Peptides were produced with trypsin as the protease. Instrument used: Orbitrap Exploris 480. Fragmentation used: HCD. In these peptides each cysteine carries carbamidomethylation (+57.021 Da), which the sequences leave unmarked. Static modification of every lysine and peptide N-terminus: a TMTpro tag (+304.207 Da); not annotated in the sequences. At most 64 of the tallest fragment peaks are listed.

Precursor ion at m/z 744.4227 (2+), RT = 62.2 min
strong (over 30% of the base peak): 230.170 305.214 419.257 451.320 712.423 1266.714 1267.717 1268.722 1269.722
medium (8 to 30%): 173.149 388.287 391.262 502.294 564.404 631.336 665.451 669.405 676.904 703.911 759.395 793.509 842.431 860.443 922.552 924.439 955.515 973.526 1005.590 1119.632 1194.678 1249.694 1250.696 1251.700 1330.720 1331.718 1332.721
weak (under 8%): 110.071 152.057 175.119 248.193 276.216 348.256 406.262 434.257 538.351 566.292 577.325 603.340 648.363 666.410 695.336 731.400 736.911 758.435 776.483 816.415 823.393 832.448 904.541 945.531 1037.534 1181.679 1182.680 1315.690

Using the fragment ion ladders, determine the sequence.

Neutral mass 1486.831 Da (precursor m/z 744.4227, 2+).

y series, C-terminal end first, starting from the mass of water plus a proton (19.018):
y1 451.320: +432.302 = K(+304.21)
y2 564.404: +113.084 = L/I
y3 665.451: +101.047 = T
y4 793.509: +128.058 = Q
y5 922.552: +129.043 = E
Spacing between the final y ion and MH+: 565.29 = a gap, perhaps C(+57.02) + T, or M(+15.99) + N, after taking off the terminal +304.21

b series, reading in from the N-terminus, initial value a proton (1.007):
b1 419.257: +418.250 = N with the terminal +304.21
b2 566.292: +147.035 = M(+15.99)
b3 695.336: +129.044 = E
b4 823.393: +128.057 = Q
b5 924.439: +101.046 = T
b6 1037.534: +113.095 = L/I
From: last b ion; to: whole peptide (MH+ - H2O); difference: 432.29 = K(+304.21)

Match: NM[Oxidation]EQTIK, calculated mass 1486.831 Da. The steps do not tell L from I, so the letters chosen there are not shown by the ladders.

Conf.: 99%
Peak labels: 305.214 -> intact tag, 391.262 -> a1, 419.257 -> b1, 451.320 -> y1, 502.294 -> b2-CH4SO, 564.404 -> y2, 566.292 -> b2, 631.336 -> b3-CH4SO, 665.451 -> y3, 695.336 -> b3, 712.423 -> precursor-CH4SO 2+, 759.395 -> b4-CH4SO, 776.483 -> y4-NH3, 793.509 -> y4, 823.393 -> b4, 860.443 -> b5-CH4SO, 904.541 -> y5-H2O, 922.552 -> y5, 924.439 -> b5, 973.526 -> b6-CH4SO, 1005.590 -> y6-CH4SO, 1037.534 -> b6